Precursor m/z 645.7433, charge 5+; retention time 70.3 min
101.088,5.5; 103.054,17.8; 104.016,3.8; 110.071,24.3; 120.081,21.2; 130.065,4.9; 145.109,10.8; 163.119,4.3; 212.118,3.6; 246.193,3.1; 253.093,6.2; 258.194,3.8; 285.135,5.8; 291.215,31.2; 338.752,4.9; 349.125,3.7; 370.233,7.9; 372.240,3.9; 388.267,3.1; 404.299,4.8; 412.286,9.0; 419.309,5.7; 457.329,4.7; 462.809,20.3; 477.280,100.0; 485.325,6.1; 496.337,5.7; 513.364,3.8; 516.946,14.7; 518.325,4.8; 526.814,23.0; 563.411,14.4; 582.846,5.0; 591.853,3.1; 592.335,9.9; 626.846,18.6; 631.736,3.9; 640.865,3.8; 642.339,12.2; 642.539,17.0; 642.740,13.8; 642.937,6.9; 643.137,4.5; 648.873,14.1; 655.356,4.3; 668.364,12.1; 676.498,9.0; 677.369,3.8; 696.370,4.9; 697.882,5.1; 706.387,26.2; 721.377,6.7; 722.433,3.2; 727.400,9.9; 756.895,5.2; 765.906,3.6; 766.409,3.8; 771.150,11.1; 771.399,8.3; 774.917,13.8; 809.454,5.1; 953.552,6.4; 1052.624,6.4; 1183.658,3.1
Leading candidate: (itraq4)-LVRPEVDVMC(pam)TAFHDNEETFLK(itraq4)K(itraq4)
Estimated confidence: 70%
Close rivals: none
Observed mass: 3223.680 Da
Annotated peaks: imm H at 110.071 | imm F at 120.081 | tag ion at 145.109 | internal HD at 253.093 | b1 at 258.194 | internal FH at 285.135 | y1 at 291.215 | y3 2+ at 338.752 | b5 2+ at 370.233 | y4 2+ at 412.286 | y5 2+ at 462.809 | b7 2+ at 477.280 | b3-NH3 at 496.337 | b3 at 513.364 | y10 3+ at 516.946 | y6-H2O 2+ at 518.325 | b8 2+ at 526.814 | y2 at 563.411 | y7-H2O 2+ at 582.846 | y7 2+ at 591.853 | b9 2+ at 592.335 | precursor-NH3 5+ at 642.339 | precursor-NH3 5+ 13C at 642.539 | precursor-NH3 5+ 13C2 at 642.740 | precursor-NH3 5+ 13C3 at 642.937 | y8 2+ at 648.873 | y3 at 676.498 | y9 2+ at 706.387 | b5-NH3 at 722.433 | y10-H2O 2+ at 765.906 | y10-NH3 2+ at 766.409 | y10 2+ at 774.917 | b7 at 953.552 | b8 at 1052.624 | b9 at 1183.658

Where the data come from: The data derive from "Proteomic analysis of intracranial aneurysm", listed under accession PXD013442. Taxon: Homo sapiens. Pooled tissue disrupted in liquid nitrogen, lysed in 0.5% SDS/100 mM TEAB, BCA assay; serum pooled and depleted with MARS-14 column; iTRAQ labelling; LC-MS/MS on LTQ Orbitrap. The digestion used trypsin. Instrument: LTQ Orbitrap (fragmentation by HCD).